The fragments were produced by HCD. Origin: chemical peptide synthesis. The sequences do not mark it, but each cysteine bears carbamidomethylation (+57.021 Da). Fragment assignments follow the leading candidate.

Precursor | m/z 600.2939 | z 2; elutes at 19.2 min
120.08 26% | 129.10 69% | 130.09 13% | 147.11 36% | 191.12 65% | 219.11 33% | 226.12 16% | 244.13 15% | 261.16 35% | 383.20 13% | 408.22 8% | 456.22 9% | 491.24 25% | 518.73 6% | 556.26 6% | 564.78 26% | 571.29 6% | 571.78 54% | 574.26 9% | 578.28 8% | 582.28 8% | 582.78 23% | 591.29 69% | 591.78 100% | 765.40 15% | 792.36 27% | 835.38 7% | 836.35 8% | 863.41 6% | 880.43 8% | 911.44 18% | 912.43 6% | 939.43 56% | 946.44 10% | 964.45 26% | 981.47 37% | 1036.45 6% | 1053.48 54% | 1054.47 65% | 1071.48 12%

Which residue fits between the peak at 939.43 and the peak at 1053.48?
Gap 114.05: asparagine (N), residue mass 114.04.

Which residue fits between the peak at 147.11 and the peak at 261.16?
The residue mass of asparagine (N) is 114.04, which matches the gap of 114.05.

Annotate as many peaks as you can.
147.11 y1 | 261.16 y2 | 408.22 y3 | 765.40 y6 | 383.20 y6(2+) | 880.43 y7 | 981.47 y8 | 491.24 y8(2+) | 564.78 y9(2+) | 219.11 b2 | 591.29 b5 | 792.36 b7 | 939.43 b8 | 1053.48 b9 | 129.10 y1-18 | 130.09 y1-17 | 244.13 y2-17 | 964.45 y8-17 | 556.26 y9-17(2+) | 574.26 b5-17 | 1036.45 b9-17 | 191.12 a2 | 911.44 a8 | 591.78 p-17(2+) | 120.08 Imm-F

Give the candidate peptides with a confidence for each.
AFTDRSNFNK (very strong)

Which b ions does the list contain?
b2, b5, b7, b8 and b9.

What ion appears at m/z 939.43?
m/z 939.43, ion b8, the first 8 residues (AFTDRSNF), charge 1+.